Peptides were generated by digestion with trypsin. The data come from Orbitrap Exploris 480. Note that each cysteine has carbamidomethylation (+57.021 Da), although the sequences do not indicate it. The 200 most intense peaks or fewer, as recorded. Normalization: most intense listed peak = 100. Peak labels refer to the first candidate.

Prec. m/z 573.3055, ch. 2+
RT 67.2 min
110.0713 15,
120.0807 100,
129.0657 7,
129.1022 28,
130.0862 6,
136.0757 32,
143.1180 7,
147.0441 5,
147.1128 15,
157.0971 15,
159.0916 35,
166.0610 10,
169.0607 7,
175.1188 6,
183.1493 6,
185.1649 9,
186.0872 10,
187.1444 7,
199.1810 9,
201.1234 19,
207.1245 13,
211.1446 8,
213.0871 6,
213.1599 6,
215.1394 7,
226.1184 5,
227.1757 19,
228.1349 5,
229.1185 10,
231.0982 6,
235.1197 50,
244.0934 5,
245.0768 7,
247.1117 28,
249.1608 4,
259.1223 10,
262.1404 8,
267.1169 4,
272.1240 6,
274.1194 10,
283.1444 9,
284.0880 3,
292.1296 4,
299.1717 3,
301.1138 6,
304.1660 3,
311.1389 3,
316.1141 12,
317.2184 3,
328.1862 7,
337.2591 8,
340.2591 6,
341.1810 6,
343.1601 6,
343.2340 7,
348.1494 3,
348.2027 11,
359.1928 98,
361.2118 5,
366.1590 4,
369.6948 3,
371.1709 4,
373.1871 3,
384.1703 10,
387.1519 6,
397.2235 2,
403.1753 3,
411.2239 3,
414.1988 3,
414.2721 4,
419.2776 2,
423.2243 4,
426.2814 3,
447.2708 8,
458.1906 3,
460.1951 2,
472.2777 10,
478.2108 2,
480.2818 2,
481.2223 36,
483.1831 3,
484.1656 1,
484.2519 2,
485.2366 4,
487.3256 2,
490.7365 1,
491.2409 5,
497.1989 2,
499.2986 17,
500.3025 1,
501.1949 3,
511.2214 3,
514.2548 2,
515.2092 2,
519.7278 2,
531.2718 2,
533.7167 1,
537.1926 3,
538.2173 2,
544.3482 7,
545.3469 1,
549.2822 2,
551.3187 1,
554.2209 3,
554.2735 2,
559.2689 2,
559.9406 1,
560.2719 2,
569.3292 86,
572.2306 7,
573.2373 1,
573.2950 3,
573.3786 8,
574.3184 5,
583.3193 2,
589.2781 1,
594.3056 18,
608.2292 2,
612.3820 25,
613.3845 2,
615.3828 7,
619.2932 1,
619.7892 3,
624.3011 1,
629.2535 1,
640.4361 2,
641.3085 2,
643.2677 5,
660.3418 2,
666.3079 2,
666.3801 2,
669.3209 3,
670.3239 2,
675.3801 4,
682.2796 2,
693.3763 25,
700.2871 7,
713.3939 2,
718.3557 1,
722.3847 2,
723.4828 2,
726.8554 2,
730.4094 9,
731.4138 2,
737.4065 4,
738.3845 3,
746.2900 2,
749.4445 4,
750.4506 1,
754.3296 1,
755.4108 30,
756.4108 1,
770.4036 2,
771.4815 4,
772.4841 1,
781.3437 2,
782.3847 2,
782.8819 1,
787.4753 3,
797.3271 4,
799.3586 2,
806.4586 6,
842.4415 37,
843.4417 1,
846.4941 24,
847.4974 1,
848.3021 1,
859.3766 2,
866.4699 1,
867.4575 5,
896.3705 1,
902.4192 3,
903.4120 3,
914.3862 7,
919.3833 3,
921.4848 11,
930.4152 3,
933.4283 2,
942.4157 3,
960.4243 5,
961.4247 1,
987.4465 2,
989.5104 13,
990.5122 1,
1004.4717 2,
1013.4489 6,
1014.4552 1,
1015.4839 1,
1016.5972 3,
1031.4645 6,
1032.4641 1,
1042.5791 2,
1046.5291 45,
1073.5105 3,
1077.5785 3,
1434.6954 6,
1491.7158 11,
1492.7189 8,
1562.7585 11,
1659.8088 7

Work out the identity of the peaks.
imm(F) = 120.08; y3 = 359.19; y5 = 569.33; y9 = 1046.53; y7 = 842.44; imm(W) = 159.09; y6 = 755.41; a2 = 129.10; y1 = 147.11; b2 = 157.10; y8 = 989.51; SW internal = 274.12; y4 = 472.28; PL internal = 211.14; y2 = 262.14; PD internal = 213.09; y1-17 = 130.09; y3-18 = 341.18; PL-28 internal = 183.15; GFS internal = 292.13; PLPD internal = 423.22; SWP internal = 371.17; b4-18 = 373.19; b3 = 304.17; y6-17^2 = 369.69; y6-17 = 738.38; WPL internal = 397.22; b5-18 = 559.27; b5-18 13C = 560.27; GFSW internal = 478.21; y5-18 = 551.32; y6 13C = 756.41; y8 13C = 990.51; y7 13C = 843.44

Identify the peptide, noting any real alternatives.
VGFSWPLPDK
Reliability: secure

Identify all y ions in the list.
y1, y2, y3, y4, y5, y6, y7, y8 and y9.